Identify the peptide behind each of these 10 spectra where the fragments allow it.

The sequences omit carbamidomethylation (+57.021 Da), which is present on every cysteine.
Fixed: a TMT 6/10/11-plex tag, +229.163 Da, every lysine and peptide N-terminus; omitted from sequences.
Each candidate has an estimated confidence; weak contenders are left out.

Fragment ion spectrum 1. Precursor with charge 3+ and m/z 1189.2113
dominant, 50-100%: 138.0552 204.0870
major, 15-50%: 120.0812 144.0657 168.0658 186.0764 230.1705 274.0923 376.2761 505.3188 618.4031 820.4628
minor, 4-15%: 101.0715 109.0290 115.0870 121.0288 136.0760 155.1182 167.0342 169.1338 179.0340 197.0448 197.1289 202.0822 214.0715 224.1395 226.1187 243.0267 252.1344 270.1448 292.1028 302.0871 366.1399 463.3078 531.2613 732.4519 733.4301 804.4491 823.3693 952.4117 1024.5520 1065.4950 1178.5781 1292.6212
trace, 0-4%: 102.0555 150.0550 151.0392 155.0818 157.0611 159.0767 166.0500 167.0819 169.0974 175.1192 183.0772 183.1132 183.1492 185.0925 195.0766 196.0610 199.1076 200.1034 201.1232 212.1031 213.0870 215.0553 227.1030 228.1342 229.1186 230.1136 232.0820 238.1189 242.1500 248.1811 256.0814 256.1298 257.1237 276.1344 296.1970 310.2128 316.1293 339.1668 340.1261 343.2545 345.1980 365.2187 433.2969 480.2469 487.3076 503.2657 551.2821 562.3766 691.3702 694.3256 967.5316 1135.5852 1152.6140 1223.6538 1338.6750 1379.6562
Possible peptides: no peptide assigned

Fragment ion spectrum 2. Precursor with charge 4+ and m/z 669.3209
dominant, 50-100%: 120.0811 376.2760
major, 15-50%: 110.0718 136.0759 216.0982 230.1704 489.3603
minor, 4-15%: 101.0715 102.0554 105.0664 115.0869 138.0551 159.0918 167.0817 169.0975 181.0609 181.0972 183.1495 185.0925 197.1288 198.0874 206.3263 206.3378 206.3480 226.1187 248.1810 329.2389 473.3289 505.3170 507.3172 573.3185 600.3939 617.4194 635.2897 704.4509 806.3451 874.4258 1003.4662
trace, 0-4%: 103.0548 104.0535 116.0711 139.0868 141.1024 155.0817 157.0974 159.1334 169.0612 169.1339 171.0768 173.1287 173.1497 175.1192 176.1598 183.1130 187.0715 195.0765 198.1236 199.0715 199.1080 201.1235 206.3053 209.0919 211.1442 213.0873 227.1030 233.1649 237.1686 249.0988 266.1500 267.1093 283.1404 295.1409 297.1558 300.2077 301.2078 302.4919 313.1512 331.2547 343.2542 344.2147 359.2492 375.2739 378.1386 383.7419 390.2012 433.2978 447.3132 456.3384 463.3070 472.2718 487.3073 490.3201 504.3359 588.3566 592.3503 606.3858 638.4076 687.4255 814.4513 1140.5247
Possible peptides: unknown

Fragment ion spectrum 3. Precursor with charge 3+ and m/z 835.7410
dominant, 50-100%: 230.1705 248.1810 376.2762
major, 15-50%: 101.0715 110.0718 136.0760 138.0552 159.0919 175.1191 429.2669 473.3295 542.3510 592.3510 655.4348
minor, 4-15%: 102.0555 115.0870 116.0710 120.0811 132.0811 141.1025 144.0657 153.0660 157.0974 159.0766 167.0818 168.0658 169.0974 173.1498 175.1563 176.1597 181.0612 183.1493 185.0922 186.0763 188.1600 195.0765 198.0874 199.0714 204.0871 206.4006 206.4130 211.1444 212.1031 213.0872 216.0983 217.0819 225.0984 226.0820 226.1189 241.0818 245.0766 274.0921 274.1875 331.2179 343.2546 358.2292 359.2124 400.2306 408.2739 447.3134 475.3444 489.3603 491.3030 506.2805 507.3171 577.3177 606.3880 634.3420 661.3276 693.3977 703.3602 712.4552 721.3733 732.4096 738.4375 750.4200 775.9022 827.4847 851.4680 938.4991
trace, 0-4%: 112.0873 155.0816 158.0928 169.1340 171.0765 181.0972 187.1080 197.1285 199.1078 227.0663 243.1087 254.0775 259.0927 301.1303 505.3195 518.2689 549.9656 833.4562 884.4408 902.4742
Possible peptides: no confident match

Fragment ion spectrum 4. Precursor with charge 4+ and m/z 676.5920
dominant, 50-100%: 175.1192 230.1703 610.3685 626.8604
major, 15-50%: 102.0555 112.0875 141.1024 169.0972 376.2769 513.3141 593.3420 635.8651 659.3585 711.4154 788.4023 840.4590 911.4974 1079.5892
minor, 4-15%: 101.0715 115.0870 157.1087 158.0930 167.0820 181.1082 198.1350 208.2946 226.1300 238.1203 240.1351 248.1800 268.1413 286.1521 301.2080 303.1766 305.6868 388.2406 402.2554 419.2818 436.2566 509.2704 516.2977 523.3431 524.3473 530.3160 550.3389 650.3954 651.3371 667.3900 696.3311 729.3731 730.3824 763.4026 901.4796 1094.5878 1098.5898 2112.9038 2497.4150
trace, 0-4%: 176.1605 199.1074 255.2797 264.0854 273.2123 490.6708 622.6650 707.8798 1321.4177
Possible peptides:
- ATQEELQRDRS[Phospho]PAAETPPLQR at M+1, 0.98
Assigned peaks:
m/z 101.0715: Q immonium
m/z 102.0555: E immonium
m/z 112.0875: R-17 immonium
m/z 141.1024: int PA-28
m/z 157.1087: y_1-18
m/z 158.0930: y_1-17
m/z 169.0972: int PA
m/z 175.1192: y_1
m/z 199.1074: int TP
m/z 230.1703: whole tag
m/z 240.1351: int PAA
m/z 273.2123: a_1
m/z 286.1521: y_2-17
m/z 301.2080: b_1
m/z 303.1766: y_2
m/z 305.6868: y_5^2
m/z 402.2554: b_2
m/z 436.2566: int PPLQ
m/z 513.3141: y_4
m/z 530.3160: b_3
m/z 610.3685: y_5
m/z 659.3585: b_4
m/z 711.4154: y_6
m/z 763.4026: b_11-98^2
m/z 788.4023: b_5
m/z 840.4590: y_7
m/z 901.4796: b_6
m/z 911.4974: y_8
m/z 1079.5892: y_10

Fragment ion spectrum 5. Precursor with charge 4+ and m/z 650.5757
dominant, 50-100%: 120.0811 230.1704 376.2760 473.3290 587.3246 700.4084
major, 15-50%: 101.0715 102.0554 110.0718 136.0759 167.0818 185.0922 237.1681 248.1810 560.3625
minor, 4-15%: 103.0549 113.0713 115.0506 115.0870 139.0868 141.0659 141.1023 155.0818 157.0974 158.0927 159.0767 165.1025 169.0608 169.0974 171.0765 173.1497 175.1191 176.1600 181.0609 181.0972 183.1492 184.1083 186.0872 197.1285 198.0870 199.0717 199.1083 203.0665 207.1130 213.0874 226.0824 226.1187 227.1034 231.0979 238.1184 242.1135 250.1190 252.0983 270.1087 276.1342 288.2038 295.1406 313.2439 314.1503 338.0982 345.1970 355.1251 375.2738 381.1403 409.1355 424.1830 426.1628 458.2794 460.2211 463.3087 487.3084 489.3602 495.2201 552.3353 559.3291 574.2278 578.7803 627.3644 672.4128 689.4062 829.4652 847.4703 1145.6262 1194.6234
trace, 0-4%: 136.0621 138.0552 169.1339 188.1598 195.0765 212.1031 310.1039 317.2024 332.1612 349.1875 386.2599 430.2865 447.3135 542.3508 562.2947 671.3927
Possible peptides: none found

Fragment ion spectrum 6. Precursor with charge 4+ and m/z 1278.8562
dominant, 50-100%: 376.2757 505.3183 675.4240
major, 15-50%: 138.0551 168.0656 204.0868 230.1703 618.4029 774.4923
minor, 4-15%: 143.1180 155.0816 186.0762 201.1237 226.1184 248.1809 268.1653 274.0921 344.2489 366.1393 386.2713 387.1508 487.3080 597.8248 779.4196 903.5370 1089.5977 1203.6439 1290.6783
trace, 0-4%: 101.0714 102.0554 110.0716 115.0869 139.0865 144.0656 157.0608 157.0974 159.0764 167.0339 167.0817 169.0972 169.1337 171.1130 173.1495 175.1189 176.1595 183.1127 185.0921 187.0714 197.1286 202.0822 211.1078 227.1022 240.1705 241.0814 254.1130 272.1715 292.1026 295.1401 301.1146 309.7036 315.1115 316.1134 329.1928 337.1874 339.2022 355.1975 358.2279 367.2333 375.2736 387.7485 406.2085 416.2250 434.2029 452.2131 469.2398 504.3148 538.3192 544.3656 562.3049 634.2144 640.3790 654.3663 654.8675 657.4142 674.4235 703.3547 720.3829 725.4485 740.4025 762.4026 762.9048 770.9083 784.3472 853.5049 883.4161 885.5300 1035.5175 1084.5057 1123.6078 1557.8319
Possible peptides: unassigned

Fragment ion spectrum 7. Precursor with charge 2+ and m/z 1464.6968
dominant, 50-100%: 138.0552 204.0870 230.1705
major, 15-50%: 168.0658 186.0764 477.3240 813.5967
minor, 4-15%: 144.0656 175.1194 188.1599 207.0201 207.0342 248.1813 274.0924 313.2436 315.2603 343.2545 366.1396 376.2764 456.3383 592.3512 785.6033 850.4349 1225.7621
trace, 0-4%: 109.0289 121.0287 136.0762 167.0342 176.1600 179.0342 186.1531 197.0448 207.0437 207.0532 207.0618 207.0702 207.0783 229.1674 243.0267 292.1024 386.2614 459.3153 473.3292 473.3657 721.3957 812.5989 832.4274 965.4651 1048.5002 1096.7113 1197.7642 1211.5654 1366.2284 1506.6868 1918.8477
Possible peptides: unknown

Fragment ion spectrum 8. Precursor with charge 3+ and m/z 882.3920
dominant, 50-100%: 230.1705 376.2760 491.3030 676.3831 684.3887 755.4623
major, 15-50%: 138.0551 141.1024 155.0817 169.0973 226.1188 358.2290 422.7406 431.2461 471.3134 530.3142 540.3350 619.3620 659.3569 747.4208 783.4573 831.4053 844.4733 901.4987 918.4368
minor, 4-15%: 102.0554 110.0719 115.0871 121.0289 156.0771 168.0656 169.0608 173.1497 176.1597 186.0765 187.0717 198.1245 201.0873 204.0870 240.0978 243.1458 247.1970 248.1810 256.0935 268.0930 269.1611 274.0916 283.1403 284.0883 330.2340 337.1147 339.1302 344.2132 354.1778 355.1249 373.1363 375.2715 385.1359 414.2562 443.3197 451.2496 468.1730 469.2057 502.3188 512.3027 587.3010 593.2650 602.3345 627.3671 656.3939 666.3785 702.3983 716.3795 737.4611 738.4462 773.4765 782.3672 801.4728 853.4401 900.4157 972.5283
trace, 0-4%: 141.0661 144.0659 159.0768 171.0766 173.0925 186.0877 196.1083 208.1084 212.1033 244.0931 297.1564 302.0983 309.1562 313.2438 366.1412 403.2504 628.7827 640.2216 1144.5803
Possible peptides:
- NSVEGDSTS[Phospho]DAEGDAGPAGQDK, 0.65
- NSVEGDST[Phospho]SDAEGDAGPAGQDK, 0.25
- NSVEGDS[Phospho]TSDAEGDAGPAGQDK, 0.05
Assigned peaks (top candidate):
m/z 102.0554: E immonium
m/z 226.1188: int AGP
m/z 230.1705: whole tag
m/z 244.0931: int GDA
m/z 283.1403: int GPAG
m/z 284.0883: int EGD-18
m/z 297.1564: int AGPA
m/z 302.0983: int EGD
m/z 344.2132: b_1
m/z 354.1778: int PAGQ
m/z 373.1363: int DAEG
m/z 376.2760: y_1
m/z 403.2504: a_2
m/z 422.7406: y_6^2
m/z 431.2461: b_2
m/z 451.2496: y_7^2
m/z 469.2057: int PAGQD
m/z 491.3030: y_2
m/z 502.3188: a_3
m/z 512.3027: b_3-18
m/z 530.3142: b_3
m/z 602.3345: y_3-17
m/z 619.3620: y_3
m/z 659.3569: b_4
m/z 676.3831: y_4
m/z 716.3795: b_5
m/z 747.4208: y_5
m/z 831.4053: b_6
m/z 844.4733: y_6
m/z 901.4987: y_7
m/z 918.4368: b_7
m/z 972.5283: y_8
m/z 1144.5803: y_10

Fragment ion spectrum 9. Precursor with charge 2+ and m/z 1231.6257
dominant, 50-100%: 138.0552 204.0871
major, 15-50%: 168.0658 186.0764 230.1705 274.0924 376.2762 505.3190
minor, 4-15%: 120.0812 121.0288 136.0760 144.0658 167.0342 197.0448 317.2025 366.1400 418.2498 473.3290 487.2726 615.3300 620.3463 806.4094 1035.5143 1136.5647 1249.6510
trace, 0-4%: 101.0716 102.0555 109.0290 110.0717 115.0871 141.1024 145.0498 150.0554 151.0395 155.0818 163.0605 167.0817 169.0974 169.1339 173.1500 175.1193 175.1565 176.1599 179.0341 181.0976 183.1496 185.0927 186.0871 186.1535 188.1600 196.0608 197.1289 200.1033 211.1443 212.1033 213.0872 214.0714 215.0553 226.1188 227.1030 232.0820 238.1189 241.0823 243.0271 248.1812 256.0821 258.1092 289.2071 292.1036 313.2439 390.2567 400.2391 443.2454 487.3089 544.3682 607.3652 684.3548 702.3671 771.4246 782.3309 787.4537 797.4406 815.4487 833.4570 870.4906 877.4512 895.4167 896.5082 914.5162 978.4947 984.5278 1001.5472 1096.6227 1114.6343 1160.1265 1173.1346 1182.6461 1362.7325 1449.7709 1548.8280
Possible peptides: not identified

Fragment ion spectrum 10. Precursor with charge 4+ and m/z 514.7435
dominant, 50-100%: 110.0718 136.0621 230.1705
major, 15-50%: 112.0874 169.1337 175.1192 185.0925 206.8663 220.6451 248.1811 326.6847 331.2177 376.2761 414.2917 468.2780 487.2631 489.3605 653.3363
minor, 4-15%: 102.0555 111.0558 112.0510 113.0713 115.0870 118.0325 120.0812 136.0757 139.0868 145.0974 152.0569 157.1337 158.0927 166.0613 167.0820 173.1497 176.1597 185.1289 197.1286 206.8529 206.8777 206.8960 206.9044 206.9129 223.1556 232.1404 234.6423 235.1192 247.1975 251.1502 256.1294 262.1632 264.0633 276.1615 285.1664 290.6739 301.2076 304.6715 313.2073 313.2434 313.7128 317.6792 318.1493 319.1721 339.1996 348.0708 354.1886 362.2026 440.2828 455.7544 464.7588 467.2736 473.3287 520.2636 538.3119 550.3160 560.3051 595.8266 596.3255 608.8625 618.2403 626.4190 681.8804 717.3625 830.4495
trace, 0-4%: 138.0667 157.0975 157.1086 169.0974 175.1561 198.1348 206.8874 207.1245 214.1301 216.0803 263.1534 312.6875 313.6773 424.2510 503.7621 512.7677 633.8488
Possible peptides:
- THT[Phospho]TALAGRS[Phospho]PSPASGR, 0.35
- THT[Phospho]TALAGRSPS[Phospho]PASGR, 0.30
- THTT[Phospho]ALAGRS[Phospho]PSPASGR, 0.20
- THTT[Phospho]ALAGRSPS[Phospho]PASGR, 0.15
Assigned peaks (top candidate):
m/z 110.0718: H immonium
m/z 112.0874: R-17 immonium
m/z 157.1086: y_1-18
m/z 158.0927: y_1-17
m/z 175.1192: y_1
m/z 214.1301: y_2-18
m/z 230.1705: whole tag
m/z 232.1404: y_2
m/z 234.6423: b_2^2
m/z 256.1294: int SPA
m/z 276.1615: b_3-98^2
m/z 285.1664: int AGR
m/z 319.1721: y_3
m/z 326.6847: b_4-98^2
m/z 331.2177: b_1
m/z 362.2026: b_5-98^2
m/z 440.2828: a_2
m/z 468.2780: b_2
m/z 487.2631: y_5
m/z 512.7677: y_11-98^2
m/z 653.3363: y_7-18

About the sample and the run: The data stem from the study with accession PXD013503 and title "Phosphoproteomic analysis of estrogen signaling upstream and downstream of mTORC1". Species: Homo sapiens. The study examines how estrogen signaling in breast cancer cells acts upstream and downstream of mTORC1 by comparing phosphoproteomes of cells treated with estrogen alone or with estrogen plus the mTOR inhibitor rapamycin. The samples were TMT-labelled and pooled, and each run holds all conditions mixed. Note that the instrument was Q Exactive.